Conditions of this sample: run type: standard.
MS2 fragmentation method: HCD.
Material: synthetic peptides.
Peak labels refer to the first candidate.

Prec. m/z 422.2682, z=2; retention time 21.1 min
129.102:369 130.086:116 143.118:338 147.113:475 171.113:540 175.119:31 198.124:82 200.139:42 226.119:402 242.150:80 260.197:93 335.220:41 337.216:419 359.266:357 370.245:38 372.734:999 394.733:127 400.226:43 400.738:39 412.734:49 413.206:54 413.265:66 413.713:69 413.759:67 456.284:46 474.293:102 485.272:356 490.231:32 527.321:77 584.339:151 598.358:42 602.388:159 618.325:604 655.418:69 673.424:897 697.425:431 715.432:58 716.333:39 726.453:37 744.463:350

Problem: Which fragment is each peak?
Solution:
- y1, 147.11
- y2, 260.20
- y3, 359.27
- y4, 474.29
- y5, 602.39
- y6, 673.42
- y6++, 337.22
- y7, 744.46
- y7++, 372.73
- b2, 171.11
- b3, 242.15
- b4, 370.25
- b5, 485.27
- b6, 584.34
- b7, 697.43
- y1-H2O, 129.10
- y1-NH3, 130.09
- y4-H2O, 456.28
- y6-H2O, 655.42
- y7-H2O, 726.45
- a2, 143.12
- p-H2O++, 413.27
- p-NH3++, 413.76
- AK internal, 200.14

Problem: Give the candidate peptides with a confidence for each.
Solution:
1. VAAKDVLK (almost certain, 99%)